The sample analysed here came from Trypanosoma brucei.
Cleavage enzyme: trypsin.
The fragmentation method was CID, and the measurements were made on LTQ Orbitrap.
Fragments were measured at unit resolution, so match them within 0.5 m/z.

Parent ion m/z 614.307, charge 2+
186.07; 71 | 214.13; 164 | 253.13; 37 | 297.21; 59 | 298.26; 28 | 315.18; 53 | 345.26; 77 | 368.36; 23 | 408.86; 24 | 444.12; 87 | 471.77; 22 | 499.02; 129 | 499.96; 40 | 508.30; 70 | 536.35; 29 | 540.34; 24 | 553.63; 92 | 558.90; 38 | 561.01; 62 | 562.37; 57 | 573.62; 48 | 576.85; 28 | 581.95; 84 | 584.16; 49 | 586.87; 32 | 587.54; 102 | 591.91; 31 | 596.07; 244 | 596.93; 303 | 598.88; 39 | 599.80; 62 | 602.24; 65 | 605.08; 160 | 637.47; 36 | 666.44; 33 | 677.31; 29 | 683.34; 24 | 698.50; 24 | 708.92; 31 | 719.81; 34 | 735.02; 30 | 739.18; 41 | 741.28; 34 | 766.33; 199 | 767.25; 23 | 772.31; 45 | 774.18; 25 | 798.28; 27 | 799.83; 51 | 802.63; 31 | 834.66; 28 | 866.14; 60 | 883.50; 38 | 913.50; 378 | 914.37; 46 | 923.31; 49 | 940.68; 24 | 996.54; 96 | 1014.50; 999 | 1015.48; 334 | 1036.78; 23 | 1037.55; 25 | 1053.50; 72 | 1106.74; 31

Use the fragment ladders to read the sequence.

The precursor ion (m/z 614.307, charge 2+) has a neutral mass of 1226.599 Da.

y ions in order from the C-terminus, measured from water plus a proton (19.018):
y 345.26: +326.24 = maybe Y + Y
y 508.30: +163.04 = Y
y 637.47: +129.17 = E
y 766.33: +128.86 = E
y 913.50: +147.17 = F
y 1014.50: +101.00 = T
Last y ion to whole peptide (MH+): 213.11 = possibly G + R, or N + V (order not shown)

b series read N-terminus first; origin at a proton (1.007):
b2 214.13: +213.12 = possibly G + R, or N + V (order not shown)
b3 315.18: +101.05 = T
b 883.50: +568.32 = residues not identified by this step
b 1053.50: +170.00 = possibly A + V, or G + L/I (order not shown)
MH+ minus water minus the last b ion: 156.10 = R

These singly charged ions give only part of the sequence: <213.12>TFEEY<170.00>R.

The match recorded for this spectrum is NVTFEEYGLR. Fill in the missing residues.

213.12 = NV (calculated 213.111)
170.00 = GL (calculated 170.106)
The whole peptide comes to 1226.593 Da, against 1226.599 measured.

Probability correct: 0.99
Matched peaks: a2 = 186.07; b2 = 214.13; b3-H2O = 297.21; b3 = 315.18; y3 = 345.26; b4-H2O = 444.12; y8-H2O^2+ = 499.02; y4 = 508.30; precursor-H2O^2+ = 605.08; y5 = 637.47; y6 = 766.33; y6 iso1 = 767.25; b7 = 883.50; y7 = 913.50; y7 iso1 = 914.37; b8-NH3 = 923.31; y8-H2O = 996.54; y8 = 1014.50; y8 iso1 = 1015.48; b9 = 1053.50